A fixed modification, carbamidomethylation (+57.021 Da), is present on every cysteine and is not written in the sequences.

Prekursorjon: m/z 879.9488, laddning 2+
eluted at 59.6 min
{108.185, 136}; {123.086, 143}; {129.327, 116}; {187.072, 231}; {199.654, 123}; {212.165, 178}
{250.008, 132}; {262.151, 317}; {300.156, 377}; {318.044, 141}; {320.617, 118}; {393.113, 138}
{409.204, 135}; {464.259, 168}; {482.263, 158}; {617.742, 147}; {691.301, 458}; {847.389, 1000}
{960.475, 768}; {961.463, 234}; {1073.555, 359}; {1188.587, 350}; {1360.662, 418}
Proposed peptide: EGIVTADIIGVANEDSR
Conf.: 0.99
Runners-up: none found
Theoretical neutral mass: 1757.8796 Da
Mass error: +2.0 ppm
Intensity explained: 70%
Neutral mass: 1757.883 Da
Order not shown by the fragments: E1-G2, T5-A6, G10-V11, A12-D15, S16-R17
Matched peaks:
- y2 +SR, 262.151
- y6, 691.301
- y8 +GV, 847.389
- y9 +I, 960.475
- y10 +I, 1073.555
- y11 +D, 1188.587
- y13 +TA, 1360.662
- b2 +EG, 187.072
- b3 +I, 300.156
- b5-H2O, 482.263

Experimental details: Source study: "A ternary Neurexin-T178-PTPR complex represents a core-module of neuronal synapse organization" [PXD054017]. Species listed for the study: Mus musculus and Rattus norvegicus. Recorded for this sample: genotype: T178B knockdown (shRNA); treatment: affinity purification with anti-PTPRS; method: Q Exactive HF-X, HCD top25. The digest was prepared with trypsin.